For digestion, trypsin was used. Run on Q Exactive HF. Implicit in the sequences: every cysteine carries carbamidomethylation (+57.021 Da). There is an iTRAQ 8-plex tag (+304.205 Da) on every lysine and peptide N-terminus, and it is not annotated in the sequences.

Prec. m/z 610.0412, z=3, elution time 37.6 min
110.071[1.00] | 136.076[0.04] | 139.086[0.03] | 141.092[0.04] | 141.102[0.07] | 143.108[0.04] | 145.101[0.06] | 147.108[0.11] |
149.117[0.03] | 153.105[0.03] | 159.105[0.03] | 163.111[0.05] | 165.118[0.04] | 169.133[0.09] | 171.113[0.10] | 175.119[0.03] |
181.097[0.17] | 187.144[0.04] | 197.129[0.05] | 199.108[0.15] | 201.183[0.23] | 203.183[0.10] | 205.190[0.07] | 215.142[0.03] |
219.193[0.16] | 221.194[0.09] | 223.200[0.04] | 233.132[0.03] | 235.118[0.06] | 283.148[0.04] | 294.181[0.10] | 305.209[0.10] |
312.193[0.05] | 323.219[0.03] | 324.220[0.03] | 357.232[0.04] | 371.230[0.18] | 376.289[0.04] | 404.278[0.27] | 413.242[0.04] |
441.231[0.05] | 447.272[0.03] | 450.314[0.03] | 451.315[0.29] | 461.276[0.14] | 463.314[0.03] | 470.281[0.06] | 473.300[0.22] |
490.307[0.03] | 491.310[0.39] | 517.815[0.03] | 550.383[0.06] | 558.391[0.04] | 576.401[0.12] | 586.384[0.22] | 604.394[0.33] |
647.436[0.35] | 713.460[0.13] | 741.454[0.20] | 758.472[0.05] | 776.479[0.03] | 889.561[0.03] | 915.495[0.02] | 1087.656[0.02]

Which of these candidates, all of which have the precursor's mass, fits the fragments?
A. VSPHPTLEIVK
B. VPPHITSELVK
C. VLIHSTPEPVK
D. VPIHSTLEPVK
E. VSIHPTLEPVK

Choice E (VSIHPTLEPVK).

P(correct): 99%
Ion assignments:
- y1 +K, 451.315
- y2 +V, 550.383
- y3 +P, 647.436
- y3++, 324.220
- y4 +E, 776.479
- y5 +L, 889.561
- y7 +PT, 1087.656
- b1 +V, 404.278
- b2 +S, 491.310
- b3 +I, 604.394
- b4 +H, 741.454
- b4++, 371.230
- b6++ +PT, 470.281
- y4-H2O, 758.472
- b2-H2O, 473.300
- b3-H2O, 586.384
- b6-H2O++, 461.276
- b7-H2O++, 517.815
- a1, 376.289
- a2, 463.314
- a3, 576.401
- a4, 713.460
- internal-PV-CO, 169.133
- internal-PT-CO, 171.113
- internal-PT-H2O, 181.097
- internal-PV, 197.129
- internal-PT, 199.108
- internal-HP, 235.118
- internal-PTLE, 441.231
- imm(H), 110.071
- tag ion, 305.209